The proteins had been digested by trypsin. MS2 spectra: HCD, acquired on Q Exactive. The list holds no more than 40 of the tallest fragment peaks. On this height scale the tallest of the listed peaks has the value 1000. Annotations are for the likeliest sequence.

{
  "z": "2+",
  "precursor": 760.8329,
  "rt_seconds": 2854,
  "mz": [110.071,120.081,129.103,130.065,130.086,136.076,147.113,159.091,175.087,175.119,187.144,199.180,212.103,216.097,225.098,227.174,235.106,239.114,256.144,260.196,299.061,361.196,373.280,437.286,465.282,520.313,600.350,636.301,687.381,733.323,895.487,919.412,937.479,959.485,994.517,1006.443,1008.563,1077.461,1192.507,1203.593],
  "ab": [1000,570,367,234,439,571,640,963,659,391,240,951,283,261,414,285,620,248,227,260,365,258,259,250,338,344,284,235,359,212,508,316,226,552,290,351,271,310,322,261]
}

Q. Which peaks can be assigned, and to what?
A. y(1) +R at 175.119; y(2) +W at 361.196; y(5) +QDE at 733.323; y(6) +W at 919.412; y(7) +S at 1006.443; y(8) +A at 1077.461; y(9) +D at 1192.507; immonium W at 159.091

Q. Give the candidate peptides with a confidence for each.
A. AAWDASWQDEWR
Est. probability: 99%
Other contenders: n/a

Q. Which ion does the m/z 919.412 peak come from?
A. It is y(6) at m/z 919.412: the last 6 residues (WQDEWR), charge 1+.